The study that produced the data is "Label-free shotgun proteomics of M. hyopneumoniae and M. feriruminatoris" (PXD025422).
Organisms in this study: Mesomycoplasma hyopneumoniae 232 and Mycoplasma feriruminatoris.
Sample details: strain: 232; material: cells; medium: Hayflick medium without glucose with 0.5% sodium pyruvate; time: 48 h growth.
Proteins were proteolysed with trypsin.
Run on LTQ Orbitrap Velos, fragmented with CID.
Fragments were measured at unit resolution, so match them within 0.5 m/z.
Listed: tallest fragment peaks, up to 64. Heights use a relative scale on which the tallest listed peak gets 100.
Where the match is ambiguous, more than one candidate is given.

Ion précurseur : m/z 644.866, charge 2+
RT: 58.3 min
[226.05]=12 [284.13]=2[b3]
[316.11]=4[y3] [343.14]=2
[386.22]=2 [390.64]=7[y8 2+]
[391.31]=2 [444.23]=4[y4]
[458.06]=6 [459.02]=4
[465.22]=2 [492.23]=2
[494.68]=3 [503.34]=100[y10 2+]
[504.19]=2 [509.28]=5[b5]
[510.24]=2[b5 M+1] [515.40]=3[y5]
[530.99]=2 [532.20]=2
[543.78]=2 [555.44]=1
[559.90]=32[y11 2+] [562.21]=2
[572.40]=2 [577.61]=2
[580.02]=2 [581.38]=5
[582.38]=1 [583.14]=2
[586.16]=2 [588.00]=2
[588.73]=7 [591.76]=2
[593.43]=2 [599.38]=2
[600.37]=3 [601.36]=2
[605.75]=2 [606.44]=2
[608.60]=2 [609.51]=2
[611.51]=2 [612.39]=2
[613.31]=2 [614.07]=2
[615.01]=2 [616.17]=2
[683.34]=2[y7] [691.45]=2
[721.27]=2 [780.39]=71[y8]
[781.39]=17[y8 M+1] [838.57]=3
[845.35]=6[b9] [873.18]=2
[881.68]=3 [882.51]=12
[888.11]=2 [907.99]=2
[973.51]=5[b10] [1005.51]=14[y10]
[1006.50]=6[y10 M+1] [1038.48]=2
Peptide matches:
* GILPQPPAAKPEA [99%]
Modifications: none
Molecular formula: C59H97N15O17
Theoretical neutral mass: 1287.7187 Da
Intensity explained: 69%
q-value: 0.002
From protein: Protein p97 cilium adhesin (P97, Q601L9)
Position in protein: 807-819
Species: Mesomycoplasma hyopneumoniae
Measured neutral mass: 1287.717 Da
Order not fixed by the main ion series: G1-I2, P4-Q5, P7-A8, P11-A13